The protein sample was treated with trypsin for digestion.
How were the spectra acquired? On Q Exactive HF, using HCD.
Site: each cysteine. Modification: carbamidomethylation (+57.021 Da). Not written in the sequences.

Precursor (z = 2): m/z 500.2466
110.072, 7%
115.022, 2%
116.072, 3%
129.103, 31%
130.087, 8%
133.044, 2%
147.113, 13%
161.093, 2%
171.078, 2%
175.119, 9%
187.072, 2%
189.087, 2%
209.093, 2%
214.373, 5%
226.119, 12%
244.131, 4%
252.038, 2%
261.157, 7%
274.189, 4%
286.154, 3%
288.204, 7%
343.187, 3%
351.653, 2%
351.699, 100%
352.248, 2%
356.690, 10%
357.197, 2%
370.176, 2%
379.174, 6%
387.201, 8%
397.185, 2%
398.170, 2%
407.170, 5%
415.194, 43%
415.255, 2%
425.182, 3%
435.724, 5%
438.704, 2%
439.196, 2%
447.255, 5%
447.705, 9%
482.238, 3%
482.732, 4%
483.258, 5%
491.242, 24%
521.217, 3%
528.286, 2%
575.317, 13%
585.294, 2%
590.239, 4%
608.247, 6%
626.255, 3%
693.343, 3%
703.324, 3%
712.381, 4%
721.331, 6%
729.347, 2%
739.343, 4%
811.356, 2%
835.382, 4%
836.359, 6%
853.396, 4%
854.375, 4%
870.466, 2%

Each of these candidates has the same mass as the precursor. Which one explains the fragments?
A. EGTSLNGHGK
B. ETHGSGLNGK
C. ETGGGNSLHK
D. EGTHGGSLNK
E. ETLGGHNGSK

Choice D (EGTHGGSLNK).

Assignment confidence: firm, 99%
Explained peaks:
- 110.072: Imm-H
- 129.103: y1-H2O
- 130.087: y1-NH3
- 147.113: y1
- 187.072: b2
- 244.131: y2-NH3
- 261.157: y2
- 356.690: y7^2+
- 370.176: b8^2+
- 397.185: a4
- 407.170: b4-H2O
- 425.182: b4
- 435.724: y9^2+
- 491.242: precursor-H2O^2+
- 521.217: b6-H2O
- 575.317: y6
- 608.247: b7-H2O
- 626.255: b7
- 712.381: y7
- 721.331: b8-H2O
- 739.343: b8
- 835.382: b9-H2O
- 836.359: b9-NH3
- 853.396: b9